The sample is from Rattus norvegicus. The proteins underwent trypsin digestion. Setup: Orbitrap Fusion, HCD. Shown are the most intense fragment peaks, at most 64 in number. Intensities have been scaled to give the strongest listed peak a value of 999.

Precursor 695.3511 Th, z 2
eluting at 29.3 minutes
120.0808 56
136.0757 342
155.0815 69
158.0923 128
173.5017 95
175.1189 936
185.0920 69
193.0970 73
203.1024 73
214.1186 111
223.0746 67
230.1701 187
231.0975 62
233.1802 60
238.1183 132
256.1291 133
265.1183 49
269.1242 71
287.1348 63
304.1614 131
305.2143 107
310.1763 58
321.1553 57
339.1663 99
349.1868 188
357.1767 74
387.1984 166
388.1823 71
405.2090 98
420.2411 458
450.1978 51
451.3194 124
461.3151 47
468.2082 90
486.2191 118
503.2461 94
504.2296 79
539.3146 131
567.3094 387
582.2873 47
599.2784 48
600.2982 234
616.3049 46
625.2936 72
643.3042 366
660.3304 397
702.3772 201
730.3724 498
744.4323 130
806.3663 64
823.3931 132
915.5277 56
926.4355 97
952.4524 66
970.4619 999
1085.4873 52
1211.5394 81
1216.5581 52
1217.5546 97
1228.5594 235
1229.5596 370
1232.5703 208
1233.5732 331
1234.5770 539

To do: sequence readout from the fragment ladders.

Precursor at m/z 695.3511 and 2+, hence neutral mass 1388.688 Da.

y ladder from the C-terminus, baseline water + proton = 19.018:
y1 175.1189: +156.1011 = R
y2 304.1614: +129.0425 = E
y3 405.2090: +101.0476 = T
y ion 660.3304: +255.1214 = a stretch that the mass alone does not identify
y ion 823.3931: +163.0627 = Y
y ion 970.4619: +147.0688 = F
Subtracting the last y ion from MH+: 419.23 = D with the terminal +304.21

Here is the b series, read from the N-terminus and starting from a proton (1.007):
b1 420.2411: +419.2338 = D with the terminal +304.21
b2 567.3094: +147.0683 = F
b3 730.3724: +163.0630 = Y

That gives [+304.2071]-DFY(255.1214 Da)TER; these steps do not settle the rest.

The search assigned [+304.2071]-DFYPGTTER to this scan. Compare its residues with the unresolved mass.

255.1214: PGT, 255.122 by calculation
Its calculated mass is 1388.690 Da, and the precursor gives 1388.688.

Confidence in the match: firm, 99%
Peak labels: 120.08 (Imm-F) | 136.08 (Imm-Y) | 155.08 (internal PG) | 158.09 (y1-17) | 175.12 (y1) | 185.09 (internal TT-18) | 203.10 (internal TT) | 231.10 (internal TE) | 238.12 (internal PGT-18) | 256.13 (internal PGT) | 287.13 (y2-17) | 304.16 (y2) | 305.21 (cleaved tag) | 357.18 (internal PGTT) | 387.20 (y3-18) | 388.18 (y3-17) | 405.21 (y3) | 420.24 (b1) | 486.22 (internal PGTTE) | 539.31 (a2) | 567.31 (b2) | 643.30 (y6-17) | 660.33 (y6) | 702.38 (a3) | 730.37 (b3) | 806.37 (y7-17) | 823.39 (y7) | 952.45 (y8-18) | 970.46 (y8)